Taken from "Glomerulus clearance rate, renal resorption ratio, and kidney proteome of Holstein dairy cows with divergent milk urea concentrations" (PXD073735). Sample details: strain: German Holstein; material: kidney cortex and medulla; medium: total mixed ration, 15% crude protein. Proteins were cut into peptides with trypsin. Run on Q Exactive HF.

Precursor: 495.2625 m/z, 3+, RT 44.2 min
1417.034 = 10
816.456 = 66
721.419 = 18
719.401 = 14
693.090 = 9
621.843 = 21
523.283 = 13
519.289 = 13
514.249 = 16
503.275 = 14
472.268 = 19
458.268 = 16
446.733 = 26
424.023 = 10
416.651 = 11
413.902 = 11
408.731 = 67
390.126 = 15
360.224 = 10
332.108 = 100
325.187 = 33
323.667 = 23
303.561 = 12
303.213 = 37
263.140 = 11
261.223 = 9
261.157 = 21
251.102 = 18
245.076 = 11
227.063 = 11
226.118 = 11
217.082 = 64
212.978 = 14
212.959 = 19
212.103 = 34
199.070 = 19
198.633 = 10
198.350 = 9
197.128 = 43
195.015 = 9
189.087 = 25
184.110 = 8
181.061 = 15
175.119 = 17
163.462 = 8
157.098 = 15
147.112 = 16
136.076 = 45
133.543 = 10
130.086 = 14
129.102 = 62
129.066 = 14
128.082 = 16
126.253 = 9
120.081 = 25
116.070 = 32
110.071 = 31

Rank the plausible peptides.
1. EDPNLVPSITN(deam)KR - 99%

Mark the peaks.
- y(1)+, 175.119
- a(2)+, 217.082
- b(2)-H2O+, 227.063
- b(2)+, 245.076
- y(2)+, 303.213
- int. PNL, 325.187
- y(7)++, 408.731
- y(8)++, 458.268
- int. PSITN(deam), 514.249
- y(4)+, 519.289
- y(6)+, 719.401
- y(7)+, 816.456

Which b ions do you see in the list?
b2.

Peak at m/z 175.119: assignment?
Assignment for m/z 175.119: y(1)+, i.e. the last residue (R), charge 1+.

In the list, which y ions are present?
y1, y2, y4, y6, y7 and y8.

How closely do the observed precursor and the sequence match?
The error is -1.4 ppm relative to the theoretical m/z of 495.2632.